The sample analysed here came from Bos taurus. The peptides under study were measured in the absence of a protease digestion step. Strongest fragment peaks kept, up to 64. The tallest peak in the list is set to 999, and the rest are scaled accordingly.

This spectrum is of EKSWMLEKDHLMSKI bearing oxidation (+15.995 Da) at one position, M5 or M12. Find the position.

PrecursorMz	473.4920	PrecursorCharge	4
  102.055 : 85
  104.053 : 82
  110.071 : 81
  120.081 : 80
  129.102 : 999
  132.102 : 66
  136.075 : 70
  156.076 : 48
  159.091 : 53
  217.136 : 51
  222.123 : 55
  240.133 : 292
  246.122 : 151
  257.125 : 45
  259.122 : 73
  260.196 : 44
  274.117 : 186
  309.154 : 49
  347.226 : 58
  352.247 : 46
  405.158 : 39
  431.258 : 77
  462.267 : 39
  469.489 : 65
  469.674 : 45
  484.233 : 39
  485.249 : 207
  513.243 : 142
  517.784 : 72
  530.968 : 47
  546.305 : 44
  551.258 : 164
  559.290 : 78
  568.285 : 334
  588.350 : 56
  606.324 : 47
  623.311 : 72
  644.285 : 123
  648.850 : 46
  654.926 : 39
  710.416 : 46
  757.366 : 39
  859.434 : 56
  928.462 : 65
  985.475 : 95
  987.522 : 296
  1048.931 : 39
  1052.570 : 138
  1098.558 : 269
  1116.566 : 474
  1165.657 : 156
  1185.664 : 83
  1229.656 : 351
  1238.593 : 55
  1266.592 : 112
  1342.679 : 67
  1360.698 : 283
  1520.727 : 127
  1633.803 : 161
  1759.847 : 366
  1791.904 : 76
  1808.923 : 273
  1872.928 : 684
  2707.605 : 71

The modification is on M12: EKSWMLEKDHLM[Oxidation]SKI. It is M12, and not M5, that fits y8 at 987.522, y9 at 1116.566 and y10 at 1229.656.

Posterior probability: 0.99
Peak labels: 1116.566 [y9], 1759.847 [b14], 1229.656 [y10], 987.522 [y8], 240.133 [b2-H2O], 1360.698 [y11], 1098.558 [y9-H2O], 274.117 [internal SW], 1633.803 [y13], 1165.657 [y10-CH4SO], 246.122 [internal SW-CO], 513.243 [b4-H2O], 1052.570 [y9-CH4SO], 644.285 [b5-H2O], 1266.592 [b10-H2O], 102.055 [a1], 104.053 [immonium M], 110.071 [immonium H], 1342.679 [y11-H2O], 132.102 [y1], 347.226 [y3], 859.434 [y7], 159.091 [immonium W], 606.324 [y10-H2O++], 257.125 [b4-H2O++], 260.196 [y2], 405.158 [internal SWM], 757.366 [b6-H2O]